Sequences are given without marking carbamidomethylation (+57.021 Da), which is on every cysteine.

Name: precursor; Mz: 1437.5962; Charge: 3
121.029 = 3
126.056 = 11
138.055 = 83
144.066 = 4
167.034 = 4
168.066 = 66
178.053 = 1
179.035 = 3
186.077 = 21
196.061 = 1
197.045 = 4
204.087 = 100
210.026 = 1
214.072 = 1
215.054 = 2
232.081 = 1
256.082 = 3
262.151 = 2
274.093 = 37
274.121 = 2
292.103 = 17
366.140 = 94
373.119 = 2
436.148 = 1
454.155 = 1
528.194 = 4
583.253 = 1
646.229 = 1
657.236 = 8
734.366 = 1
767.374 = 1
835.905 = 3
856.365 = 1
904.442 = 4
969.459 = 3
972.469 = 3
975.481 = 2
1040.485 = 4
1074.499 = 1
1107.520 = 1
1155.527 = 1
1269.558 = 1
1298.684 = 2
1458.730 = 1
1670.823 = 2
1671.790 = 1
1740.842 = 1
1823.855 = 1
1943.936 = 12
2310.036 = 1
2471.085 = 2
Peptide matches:
#1 LCPDCPLLAPLN(HexNAc5Hex6NeuAc2)DSR (probable, 90%)
Elemental formula: C171H280N28O95S2
Theoretical neutral mass: 4309.7381 Da
Explained intensity: 89%
Residues the ladder does not order: L1-C2, P3-C5, P6-L7, P10-D13, S14-R15
Peaks accounted for:
* 138.055 = ox HexNAc fragment
* 144.066 = ox HexNAc fragment
* 168.066 = ox HexNAc-2H2O
* 186.077 = ox HexNAc-H2O
* 204.087 = ox HexNAc
* 262.151 = y2
* 274.093 = ox NeuAc-H2O
* 274.121 = b2
* 292.103 = ox NeuAc
* 366.140 = ox HexHexNAc
* 373.119 = internal-CPD
* 528.194 = ox Hex2HexNAc
* 583.253 = internal-PDCPL
* 646.229 = b5
* 657.236 = ox HexHexNAcNeuAc
* 734.366 = y13^2
* 856.365 = b7
* 969.459 = b8
* 972.469 = Y1^2
* 1040.485 = b9
* 1740.842 = Y0
* 1943.936 = Y1
* 2471.085 = Y4

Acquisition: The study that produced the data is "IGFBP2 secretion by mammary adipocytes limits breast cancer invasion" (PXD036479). This one is from Homo sapiens. Conditions of this sample: material: conditioned medium; extract: GFP-trap immunoprecipitation after DTBP cross-linking. Digestion of the proteins employed trypsin. Spectra were recorded on Q Exactive HF using HCD fragmentation.